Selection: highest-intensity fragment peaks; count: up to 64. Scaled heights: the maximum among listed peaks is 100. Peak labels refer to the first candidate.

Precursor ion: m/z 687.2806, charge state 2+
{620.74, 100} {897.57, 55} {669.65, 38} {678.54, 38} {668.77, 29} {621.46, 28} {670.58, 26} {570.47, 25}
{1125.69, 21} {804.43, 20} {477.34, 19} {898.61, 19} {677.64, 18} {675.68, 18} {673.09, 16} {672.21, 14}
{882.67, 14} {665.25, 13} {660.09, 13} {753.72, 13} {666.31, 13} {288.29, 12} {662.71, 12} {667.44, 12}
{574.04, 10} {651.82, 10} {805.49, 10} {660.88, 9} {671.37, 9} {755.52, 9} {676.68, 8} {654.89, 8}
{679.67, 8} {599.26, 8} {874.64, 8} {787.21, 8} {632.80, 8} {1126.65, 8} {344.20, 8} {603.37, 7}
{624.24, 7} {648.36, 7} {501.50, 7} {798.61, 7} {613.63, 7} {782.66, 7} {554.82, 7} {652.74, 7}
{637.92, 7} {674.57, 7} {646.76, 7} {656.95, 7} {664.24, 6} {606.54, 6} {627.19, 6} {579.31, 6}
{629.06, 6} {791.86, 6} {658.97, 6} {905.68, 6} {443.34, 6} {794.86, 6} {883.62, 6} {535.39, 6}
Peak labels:
ion	m/z
y4+	477.34
y7+	804.43
b5+	570.47
b7+	782.66
b8+	897.57
b10+	1125.69
b11++	620.74
parent-H2O++	678.54
y7+ isotope	805.49
b8+ isotope	898.61
b10+ isotope	1126.65
Best candidate: KPQDTPDDPMDD
Confidence in the match: secure
Other possibilities: none in contention
Modifications: none; Chemical formula: C55H84N14O25S; Error: +1.0 ppm; Explained intensity: 37%; Protein: UspA domain-containing protein (SELMODRAFT_173688, D8RRZ9); Position in protein: 183-194; Protein's organism: Selaginella moellendorffii

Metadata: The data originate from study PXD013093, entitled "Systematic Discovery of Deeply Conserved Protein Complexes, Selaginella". The material is from Selaginella moellendorffii. Sample details: run type: fraction series; material: green tissue; extract: native protein extract, size exclusion chromatography; fraction: SEC fraction 26. Protease used: trypsin. Data acquired on Orbitrap Fusion Lumos. Fragments were measured at unit resolution, so match them within 0.5 m/z.